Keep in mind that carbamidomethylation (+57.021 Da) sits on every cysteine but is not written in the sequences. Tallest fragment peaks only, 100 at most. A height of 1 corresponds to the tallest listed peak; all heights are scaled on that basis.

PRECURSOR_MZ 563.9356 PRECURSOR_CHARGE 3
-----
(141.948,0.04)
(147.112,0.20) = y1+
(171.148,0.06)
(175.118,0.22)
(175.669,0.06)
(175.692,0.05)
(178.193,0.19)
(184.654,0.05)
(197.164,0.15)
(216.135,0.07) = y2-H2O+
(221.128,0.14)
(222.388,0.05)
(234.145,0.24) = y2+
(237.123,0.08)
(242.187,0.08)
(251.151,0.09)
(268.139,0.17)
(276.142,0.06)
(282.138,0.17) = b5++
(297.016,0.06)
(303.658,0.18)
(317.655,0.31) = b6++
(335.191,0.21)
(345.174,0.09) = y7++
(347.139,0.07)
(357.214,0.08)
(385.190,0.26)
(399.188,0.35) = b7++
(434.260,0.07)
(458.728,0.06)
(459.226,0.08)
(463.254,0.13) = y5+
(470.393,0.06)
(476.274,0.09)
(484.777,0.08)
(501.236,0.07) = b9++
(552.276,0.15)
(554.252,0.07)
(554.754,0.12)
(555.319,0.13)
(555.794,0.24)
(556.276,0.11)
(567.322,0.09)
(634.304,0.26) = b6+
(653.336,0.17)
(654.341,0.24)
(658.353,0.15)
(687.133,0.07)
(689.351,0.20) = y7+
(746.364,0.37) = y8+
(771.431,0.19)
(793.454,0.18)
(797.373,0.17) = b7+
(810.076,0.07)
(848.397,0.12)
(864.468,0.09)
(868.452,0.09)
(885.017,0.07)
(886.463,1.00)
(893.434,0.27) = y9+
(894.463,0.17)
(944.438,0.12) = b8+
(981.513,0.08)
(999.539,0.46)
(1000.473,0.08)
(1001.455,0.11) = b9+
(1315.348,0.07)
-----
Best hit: GDRPHAYFGPEASASK
Estimated confidence: almost certain
PTMs: none
Chemical formula: C74H108N22O24
Calculated mass: 1688.7907 Da
Precursor mass error: -3.4 ppm
Bond coverage: 8 of 15
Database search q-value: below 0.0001
Protein match: Alpha-N-acetylgalactosaminide alpha-2,6-sialyltransferase 2 (ST6GALNAC2, Q9UJ37)
Location: 256-271
Apparently also in the isolation window: KIDLSHVTSK [z=2] - b2+ 242.187, y3+ 335.191, b3+ 357.214, y4+ 434.260, y6+ 658.353, y7+ 771.431, b7+ 793.454, y8+ 886.463, y9+ 999.539

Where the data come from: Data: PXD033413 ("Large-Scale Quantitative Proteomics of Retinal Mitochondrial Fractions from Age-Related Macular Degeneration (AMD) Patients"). The specimen is from Homo sapiens. The sample: material: retinal pigment epithelium, organelle-enriched fraction; clinical group: early AMD (Minnesota Grading System stage 2). Digestion of the proteins employed trypsin. Analysis was carried out on Orbitrap Fusion Lumos.